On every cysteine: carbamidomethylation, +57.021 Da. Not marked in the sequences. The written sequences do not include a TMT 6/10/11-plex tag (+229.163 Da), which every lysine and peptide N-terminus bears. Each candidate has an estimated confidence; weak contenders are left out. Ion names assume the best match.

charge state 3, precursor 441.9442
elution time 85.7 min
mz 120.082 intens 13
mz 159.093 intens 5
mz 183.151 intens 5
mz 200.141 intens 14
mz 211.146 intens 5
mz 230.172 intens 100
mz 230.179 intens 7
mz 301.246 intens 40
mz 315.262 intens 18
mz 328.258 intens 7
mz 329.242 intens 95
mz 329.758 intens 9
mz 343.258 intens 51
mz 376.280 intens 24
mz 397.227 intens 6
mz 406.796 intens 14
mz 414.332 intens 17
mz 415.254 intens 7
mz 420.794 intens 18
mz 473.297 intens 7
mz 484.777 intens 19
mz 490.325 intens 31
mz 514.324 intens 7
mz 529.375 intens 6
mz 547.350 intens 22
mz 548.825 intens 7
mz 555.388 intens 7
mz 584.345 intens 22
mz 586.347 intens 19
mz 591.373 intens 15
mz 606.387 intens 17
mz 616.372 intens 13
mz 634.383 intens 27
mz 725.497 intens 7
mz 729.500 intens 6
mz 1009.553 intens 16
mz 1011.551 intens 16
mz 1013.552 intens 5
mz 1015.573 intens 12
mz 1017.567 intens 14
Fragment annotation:
y1 +K: 376.280
y3 +TN: 591.373
b1 +L: 343.258
b2 +F: 490.325
b3 +G: 547.350
b4 +S: 634.383
y2-NH3: 473.297
b4-H2O: 616.372
a1: 315.262
a4: 606.387
immonium F: 120.082
cleaved tag: 230.172
Potential peptides:
* LFGSVTNK	near certain, 99%
Modified residues: only the fixed ones
Formula: C55[13C]8H104N12[15N]2O16
Theoretical neutral mass: 1322.7964 Da
Precursor mass error: +10.9 ppm
Cleavages seen: 6 of 7
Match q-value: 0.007
Protein match: Large ribosomal subunit protein bL9 (rplI, B8G0I9)
Protein positions: 89-96
Species: Desulfitobacterium hafniense
Neutral mass: 1322.811 Da
Residues whose order the peaks leave open: T6-N7

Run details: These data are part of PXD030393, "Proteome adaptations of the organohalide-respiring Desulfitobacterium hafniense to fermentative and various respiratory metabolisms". Taxonomy: Desulfitobacterium hafniense DCB-2. Conditions of this sample: strain: DCB-2; material: cells; extract: OFF-Gel peptide fraction; fraction: 12. Digestion of the proteins employed trypsin. How were the spectra acquired? On Orbitrap Fusion Lumos, using HCD.